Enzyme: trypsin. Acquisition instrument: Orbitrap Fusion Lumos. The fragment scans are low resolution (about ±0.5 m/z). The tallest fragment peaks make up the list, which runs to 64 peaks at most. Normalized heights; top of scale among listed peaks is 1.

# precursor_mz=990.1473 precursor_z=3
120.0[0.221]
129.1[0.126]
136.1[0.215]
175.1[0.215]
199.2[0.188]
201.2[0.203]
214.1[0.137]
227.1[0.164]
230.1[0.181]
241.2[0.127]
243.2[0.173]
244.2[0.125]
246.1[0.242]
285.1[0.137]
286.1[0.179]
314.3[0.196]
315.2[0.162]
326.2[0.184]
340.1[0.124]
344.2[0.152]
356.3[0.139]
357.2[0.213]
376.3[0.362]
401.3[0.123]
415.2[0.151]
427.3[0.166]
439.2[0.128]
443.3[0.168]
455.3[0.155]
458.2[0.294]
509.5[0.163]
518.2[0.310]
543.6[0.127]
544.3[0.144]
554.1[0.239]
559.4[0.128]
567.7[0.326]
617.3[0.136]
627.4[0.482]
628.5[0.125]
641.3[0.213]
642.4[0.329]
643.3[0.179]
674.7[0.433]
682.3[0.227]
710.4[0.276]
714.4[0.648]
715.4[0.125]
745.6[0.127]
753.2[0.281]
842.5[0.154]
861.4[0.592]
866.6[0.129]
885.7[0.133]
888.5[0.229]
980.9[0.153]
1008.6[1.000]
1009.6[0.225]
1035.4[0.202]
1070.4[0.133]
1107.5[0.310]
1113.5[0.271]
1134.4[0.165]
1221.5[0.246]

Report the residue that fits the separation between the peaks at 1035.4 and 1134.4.
The separation is 99.0, consistent with valine (V) at residue mass 99.1.

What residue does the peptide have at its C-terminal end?
Arginine, i.e. R.

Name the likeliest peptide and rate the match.
M[Oxidation]HGLGNDFM[Oxidation]VVDAVTQNVFFSPELIR
Estimated probability: 0.99

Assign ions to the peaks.
175.1 y1
401.3 y3
201.2 y3++
627.4 y5
714.4 y6
861.4 y7
1008.6 y8
1107.5 y9
1221.5 y10
285.1 b2
455.3 b4
888.5 b8
1035.4 b9
518.2 b9++
1134.4 b10
567.7 b10++
617.3 b11++
674.7 b12++
710.4 b13++
980.9 b18++
120.0 F immonium
628.5 y5 isotope
715.4 y6 isotope
1009.6 y8 isotope

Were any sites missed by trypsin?
No missed sites.

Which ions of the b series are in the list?
b2, b4, b8, b9, b10, b11, b12, b13 and b18.

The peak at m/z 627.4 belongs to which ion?
The ion at m/z 627.4 is y5, corresponding to the last 5 residues (PELIR), charge 1+.